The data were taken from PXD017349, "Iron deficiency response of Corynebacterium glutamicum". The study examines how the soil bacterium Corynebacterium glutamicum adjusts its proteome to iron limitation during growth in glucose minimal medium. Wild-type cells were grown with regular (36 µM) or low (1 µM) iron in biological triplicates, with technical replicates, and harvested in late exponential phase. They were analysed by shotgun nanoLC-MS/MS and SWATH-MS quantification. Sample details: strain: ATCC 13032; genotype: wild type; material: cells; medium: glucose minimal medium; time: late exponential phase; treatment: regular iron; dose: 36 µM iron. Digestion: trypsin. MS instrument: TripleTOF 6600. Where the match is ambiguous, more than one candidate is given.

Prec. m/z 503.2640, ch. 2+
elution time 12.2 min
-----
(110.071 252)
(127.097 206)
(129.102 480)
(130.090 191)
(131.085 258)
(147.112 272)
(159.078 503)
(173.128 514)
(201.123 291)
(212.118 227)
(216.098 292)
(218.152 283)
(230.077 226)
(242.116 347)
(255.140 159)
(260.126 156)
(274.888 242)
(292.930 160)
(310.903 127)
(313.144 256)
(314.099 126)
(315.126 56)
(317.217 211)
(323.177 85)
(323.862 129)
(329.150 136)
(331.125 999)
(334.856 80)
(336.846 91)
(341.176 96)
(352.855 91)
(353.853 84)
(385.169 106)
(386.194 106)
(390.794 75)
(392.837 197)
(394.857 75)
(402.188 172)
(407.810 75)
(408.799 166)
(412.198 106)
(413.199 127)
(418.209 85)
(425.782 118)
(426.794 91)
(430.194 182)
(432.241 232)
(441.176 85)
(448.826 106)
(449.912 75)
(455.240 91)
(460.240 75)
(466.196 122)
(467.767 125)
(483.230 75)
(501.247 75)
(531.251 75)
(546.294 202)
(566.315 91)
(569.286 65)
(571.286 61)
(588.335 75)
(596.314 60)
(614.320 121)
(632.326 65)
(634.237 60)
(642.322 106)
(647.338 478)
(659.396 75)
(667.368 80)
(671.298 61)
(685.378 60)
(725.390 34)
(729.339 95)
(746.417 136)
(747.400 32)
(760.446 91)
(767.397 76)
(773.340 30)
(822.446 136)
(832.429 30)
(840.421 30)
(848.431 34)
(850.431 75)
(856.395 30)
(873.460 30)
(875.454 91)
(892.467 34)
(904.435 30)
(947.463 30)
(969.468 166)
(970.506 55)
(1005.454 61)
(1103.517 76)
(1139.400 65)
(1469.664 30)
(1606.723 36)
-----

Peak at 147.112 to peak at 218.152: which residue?
Gap of 71.040 observed, consistent with residue mass 71.037 for alanine (A).

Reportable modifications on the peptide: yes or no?
No, none to report.

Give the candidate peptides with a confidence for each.
TGTVTNDVAK
Estimated probability: 99%
Other contenders: none found

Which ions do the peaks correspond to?
- y1, 147.112
- y2, 218.152
- y3, 317.217
- y4, 432.241
- y5, 546.294
- y6, 647.338
- y7, 746.417
- b2, 159.078
- b3, 260.126
- b5, 460.240
- y1-H2O, 129.102
- y2-NH3, 201.123
- b3-H2O, 242.116
- b4-H2O, 341.176
- b7-H2O, 671.298
- int. NDV, 329.150
- int. TND, 331.125
- int. VTND, 430.194

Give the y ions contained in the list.
y1, y2, y3, y4, y5, y6 and y7.

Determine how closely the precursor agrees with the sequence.
Calculated m/z: 503.2642; error: -0.4 ppm.

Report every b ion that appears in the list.
b2, b3 and b5.

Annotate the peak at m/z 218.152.
The ion y2 gives the peak at m/z 218.152; it corresponds to the last 2 residues (AK), charge 1+.